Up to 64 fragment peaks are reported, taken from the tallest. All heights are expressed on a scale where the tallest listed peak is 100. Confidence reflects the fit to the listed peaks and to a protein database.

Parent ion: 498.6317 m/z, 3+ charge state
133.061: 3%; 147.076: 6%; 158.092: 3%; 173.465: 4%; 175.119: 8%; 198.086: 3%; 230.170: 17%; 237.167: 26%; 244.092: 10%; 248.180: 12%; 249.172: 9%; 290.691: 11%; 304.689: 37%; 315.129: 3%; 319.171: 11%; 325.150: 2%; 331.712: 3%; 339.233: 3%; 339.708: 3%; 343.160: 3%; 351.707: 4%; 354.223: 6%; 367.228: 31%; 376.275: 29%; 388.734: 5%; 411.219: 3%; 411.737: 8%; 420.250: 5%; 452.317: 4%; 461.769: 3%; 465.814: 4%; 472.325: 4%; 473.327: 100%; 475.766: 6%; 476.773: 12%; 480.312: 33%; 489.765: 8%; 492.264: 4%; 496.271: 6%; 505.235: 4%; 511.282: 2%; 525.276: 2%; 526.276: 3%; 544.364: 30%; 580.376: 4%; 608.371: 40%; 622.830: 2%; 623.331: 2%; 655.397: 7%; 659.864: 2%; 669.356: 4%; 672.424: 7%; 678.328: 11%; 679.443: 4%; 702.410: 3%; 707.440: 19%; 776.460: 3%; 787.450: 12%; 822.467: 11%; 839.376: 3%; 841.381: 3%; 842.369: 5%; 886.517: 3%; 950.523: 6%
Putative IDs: {"[+229.1629]-HIQVN[+0.9840]QAPK[+229.1629]": "firm"}
Modified residues: a TMT 6/10/11-plex tag on the N-terminus, deamidation on N5 and a TMT 6/10/11-plex tag on K9
Calculated monoisotopic mass: 1492.8768 Da
Bonds covered: 8 of 8
Source protein: Large ribosomal subunit protein uL22 (CTHT_0067970, G0SGY1)
Protein positions: 116-124
Precursor neutral mass: 1492.873 Da
Stretches of unproven order: none
Fragment matches: 473.327 [y2]; 608.371 [b3]; 304.689 [b3++]; 480.312 [b2]; 367.228 [b1]; 544.364 [y3]; 376.275 [y1]; 237.167 [y2++]; 707.440 [b4]; 230.170 [whole tag]; 787.450 [y5]; 822.467 [b5]; 244.092 [int N[+0.9840]Q]; 411.737 [b5++]; 655.397 [y4-NH3]; 672.424 [y4]; 950.523 [b6]; 354.223 [b4++]; 475.766 [b6++]; 679.443 [a4]; 452.317 [a2]; 580.376 [a3]; 343.160 [int QVN[+0.9840]]; 339.233 [a1]; 886.517 [y6]; 315.129 [int N[+0.9840]QA]; 511.282 [b7++]

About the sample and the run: The sample analysed here came from Thermochaetoides thermophila. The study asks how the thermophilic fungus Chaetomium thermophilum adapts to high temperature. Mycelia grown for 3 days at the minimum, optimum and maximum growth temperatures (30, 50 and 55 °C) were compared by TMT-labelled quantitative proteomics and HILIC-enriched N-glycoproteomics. The sample: strain: CGMCC 3.17990; material: mycelium; medium: CCM medium; time: 3 days growth; temperature: 30, 50 and 55 °C mixed in one TMT set; fraction: 3. The digesting enzyme was trypsin. Spectra were acquired by HCD fragmentation; the instrument was Q Exactive Plus.